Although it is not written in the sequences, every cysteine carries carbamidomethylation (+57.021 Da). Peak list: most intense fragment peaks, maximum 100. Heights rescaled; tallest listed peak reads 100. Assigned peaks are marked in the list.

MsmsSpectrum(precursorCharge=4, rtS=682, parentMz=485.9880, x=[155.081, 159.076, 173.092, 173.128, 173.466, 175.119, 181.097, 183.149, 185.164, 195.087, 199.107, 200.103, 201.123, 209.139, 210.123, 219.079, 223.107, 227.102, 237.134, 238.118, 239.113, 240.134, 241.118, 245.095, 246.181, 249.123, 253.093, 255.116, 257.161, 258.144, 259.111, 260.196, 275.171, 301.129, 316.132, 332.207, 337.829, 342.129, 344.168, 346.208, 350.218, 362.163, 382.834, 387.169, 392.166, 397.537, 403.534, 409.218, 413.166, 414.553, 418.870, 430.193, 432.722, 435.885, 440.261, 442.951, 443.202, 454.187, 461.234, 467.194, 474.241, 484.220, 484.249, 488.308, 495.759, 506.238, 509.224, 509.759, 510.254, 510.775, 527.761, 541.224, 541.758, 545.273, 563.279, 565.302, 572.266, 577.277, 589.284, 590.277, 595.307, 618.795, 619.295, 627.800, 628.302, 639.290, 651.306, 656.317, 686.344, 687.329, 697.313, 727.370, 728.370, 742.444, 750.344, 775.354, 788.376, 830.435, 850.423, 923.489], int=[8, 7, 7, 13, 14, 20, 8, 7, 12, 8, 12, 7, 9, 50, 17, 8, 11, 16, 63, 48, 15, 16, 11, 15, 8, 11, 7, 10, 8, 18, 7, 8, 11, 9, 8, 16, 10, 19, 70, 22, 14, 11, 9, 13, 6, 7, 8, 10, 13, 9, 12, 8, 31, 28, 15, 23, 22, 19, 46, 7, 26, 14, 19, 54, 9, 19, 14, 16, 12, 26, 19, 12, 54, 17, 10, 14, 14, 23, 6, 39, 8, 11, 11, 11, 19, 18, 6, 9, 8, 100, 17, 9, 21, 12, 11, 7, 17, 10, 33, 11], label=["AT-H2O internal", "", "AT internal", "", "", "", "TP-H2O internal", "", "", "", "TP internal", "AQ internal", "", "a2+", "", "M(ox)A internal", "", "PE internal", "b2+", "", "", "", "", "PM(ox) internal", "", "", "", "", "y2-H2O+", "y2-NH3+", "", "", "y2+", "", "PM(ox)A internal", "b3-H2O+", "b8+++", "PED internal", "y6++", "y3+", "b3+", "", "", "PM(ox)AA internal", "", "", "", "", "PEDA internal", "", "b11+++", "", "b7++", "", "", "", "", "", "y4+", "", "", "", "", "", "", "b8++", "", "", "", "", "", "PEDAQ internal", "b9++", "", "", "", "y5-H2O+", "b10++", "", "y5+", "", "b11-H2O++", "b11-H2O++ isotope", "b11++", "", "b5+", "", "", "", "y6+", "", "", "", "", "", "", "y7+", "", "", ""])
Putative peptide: HVLCEKPM(ox)AATPEDAQK (near certain)
Modified residues: oxidation on M8 | Molecular formula: C81H133N23O28S2 | Precursor error: +5.0 ppm | Matched intensity: 49% | Bonds covered: 12 of 16 | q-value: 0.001 | Observed mass: 1939.923 Da | Order not shown by the fragments: H1-V2, C4-E5, K6-P7, Q16-K17

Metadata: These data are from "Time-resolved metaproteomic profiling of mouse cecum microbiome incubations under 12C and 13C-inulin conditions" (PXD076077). The enzyme used for digestion was trypsin. Spectra from Orbitrap Fusion, fragmentation method HCD.